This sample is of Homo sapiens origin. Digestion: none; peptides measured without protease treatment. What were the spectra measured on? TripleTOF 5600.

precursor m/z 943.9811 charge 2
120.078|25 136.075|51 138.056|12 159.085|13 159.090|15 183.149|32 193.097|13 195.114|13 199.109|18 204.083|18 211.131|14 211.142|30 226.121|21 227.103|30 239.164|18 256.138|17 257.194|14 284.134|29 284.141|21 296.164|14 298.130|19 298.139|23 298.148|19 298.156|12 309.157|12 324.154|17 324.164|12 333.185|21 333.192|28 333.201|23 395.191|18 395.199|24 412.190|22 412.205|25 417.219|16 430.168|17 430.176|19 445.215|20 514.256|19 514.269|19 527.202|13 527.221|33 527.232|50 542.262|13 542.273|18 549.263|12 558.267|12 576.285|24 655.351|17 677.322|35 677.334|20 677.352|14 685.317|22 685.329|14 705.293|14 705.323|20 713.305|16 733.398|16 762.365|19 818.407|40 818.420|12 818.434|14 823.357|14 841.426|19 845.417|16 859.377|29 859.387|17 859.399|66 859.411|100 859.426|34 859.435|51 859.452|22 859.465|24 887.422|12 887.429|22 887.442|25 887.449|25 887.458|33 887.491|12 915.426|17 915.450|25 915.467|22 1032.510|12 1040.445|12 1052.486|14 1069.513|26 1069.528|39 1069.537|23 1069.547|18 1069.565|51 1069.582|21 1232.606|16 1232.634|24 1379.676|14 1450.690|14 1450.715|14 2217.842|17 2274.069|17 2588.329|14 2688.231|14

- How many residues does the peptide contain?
  Length: 15 residues.

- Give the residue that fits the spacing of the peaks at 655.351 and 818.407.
  The difference is 163.056, which corresponds to tyrosine (Y), residue mass 163.063.

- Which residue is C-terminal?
  K (lysine).

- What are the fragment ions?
  y6	859.411
imm. Y	136.075
b7	818.407
internal PWQD	527.221
a8	887.458
a2	183.149
b2	211.142
y2	333.192
imm. F	120.078
y4	576.285
internal PEA	298.139
b8	915.467
y14(2+)	887.429
internal PPEAFY	705.323
internal PEAF	445.215
y5	762.365
y8	1069.547
internal PPEA	395.191
internal PPE	324.154
b6	655.351
internal WQD	430.168
internal PWQDW	713.305
y9	1232.606
imm. W	159.090
y11	1450.715
y10	1379.676
internal PPEAF	542.262
y4-H2O	558.267

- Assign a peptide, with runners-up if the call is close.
  LPPEAFYPIPWQDWK
Match confidence: 99%
Runners-up: none in contention

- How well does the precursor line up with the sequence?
  The expected m/z is 943.9774, making the error +3.9 ppm.